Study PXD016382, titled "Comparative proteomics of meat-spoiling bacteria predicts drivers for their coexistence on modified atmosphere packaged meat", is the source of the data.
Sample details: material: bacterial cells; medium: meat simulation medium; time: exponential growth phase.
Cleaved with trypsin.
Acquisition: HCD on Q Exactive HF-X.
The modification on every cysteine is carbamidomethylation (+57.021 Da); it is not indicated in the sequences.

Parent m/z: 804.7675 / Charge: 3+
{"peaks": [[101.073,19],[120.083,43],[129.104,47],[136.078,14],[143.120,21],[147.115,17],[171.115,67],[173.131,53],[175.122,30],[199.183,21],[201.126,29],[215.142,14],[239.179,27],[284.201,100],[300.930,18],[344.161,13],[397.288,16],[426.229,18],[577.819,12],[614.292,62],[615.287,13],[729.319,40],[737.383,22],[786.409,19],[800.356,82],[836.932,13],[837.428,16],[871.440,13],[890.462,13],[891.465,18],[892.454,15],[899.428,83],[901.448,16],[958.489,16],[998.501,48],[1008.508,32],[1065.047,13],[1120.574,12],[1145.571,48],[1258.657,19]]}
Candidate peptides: {"VAIITNQTGQQLFVVADGMGGHR": 0.99}
Chemical formula: C104H170N32O32S
Calculated monoisotopic mass: 2411.2380 Da
Precursor mass error: +17.7 ppm
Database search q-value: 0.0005
Taxon: Brochothrix thermosphacta
Residues whose order the peaks leave open: V1-A2, T5-Q7, G9-Q11, G18-M19, G20-H22
Annotated peaks: 101.073 (immonium Q); 120.083 (immonium F); 143.120 (a2); 171.115 (b2); 175.122 (y1); 215.142 (IT internal); 284.201 (b3); 344.161 (TNQ internal); 397.288 (b4); 426.229 (y4); 614.292 (y6); 729.319 (y7); 786.409 (y15 2+); 800.356 (y8); 836.932 (y16 2+); 837.428 (y16 2+ 13C); 892.454 (y17-NH3 2+); 899.428 (y9); 998.501 (y10); 1008.508 (y19 2+); 1065.047 (y20 2+); 1145.571 (y11); 1258.657 (y12)